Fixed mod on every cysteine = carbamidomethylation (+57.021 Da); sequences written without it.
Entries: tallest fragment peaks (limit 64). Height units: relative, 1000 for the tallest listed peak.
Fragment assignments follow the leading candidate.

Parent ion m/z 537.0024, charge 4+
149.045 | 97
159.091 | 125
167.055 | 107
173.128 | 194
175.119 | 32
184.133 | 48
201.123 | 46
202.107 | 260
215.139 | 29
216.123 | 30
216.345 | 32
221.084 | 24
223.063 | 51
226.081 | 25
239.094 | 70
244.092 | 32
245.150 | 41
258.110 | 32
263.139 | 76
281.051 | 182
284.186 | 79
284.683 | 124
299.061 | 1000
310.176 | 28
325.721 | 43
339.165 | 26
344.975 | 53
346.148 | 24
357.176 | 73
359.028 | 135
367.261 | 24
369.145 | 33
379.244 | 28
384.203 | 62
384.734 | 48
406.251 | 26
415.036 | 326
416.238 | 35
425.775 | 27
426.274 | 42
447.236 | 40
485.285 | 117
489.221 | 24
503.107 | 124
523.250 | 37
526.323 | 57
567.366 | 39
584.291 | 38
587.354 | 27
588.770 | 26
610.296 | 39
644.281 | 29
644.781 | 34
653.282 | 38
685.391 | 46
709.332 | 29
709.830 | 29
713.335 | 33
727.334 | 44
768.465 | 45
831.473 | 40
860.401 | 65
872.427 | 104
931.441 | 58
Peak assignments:
m/z 310.176: y2
m/z 447.236: y3
m/z 584.291: y4
m/z 713.335: y5
m/z 860.401: y6
m/z 931.441: y7
m/z 588.770: y9²⁺
m/z 653.282: y10²⁺
m/z 709.830: y11²⁺
m/z 258.110: b2
m/z 357.176: b3
m/z 727.334: b6
m/z 644.281: y10-H2O²⁺
m/z 644.781: y10-NH3²⁺
m/z 339.165: b3-H2O
m/z 523.250: b5-H2O
m/z 709.332: b6-H2O
m/z 159.091: imm W
Proposed peptides:
* QEVPSWLENMAFEHHYK	0.99
Calculated mass: 2143.9786 Da; Explained intensity: 16%; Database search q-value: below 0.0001; Precursor neutral mass: 2143.980 Da; Order taken from the database: Q1-E2, P4-W6, N9-M10, Y16-K17

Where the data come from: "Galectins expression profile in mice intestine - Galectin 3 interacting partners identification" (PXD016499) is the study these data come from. Sample origin: Mus musculus. Experimental condition: strain: C57BL/6; material: jejunum enterocytes. Proteins were subjected to digestion with trypsin. The data were collected using HCD fragmentation.